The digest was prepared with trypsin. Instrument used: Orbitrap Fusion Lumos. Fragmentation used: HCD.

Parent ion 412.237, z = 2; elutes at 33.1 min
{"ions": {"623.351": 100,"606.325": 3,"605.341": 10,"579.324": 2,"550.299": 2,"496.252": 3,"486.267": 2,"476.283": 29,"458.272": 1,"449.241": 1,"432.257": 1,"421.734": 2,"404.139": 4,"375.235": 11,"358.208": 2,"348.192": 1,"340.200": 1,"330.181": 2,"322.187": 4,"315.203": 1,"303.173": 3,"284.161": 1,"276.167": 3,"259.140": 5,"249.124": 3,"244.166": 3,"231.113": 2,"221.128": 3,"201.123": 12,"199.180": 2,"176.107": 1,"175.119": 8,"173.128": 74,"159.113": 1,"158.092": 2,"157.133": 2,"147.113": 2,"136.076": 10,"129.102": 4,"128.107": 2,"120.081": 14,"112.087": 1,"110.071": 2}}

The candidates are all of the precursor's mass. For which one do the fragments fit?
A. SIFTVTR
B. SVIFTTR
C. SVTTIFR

Answer: A
In terms of matched b and y ions, the counts are 8 for A, 2 for B and 2 for C.

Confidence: very strong, 99%
Fragment annotation:
175.119: y1
276.167: y2
375.235: y3
476.283: y4
623.351: y5
201.123: b2
348.192: b3
449.241: b4
158.092: y1-17
259.140: y2-17
358.208: y3-17
458.272: y4-18
605.341: y5-18
606.325: y5-17
303.173: y5-18(2+)
330.181: b3-18
173.128: a2
221.128: int FT-28
231.113: int FT-18
249.124: int FT
112.087: imm R-17
120.081: imm F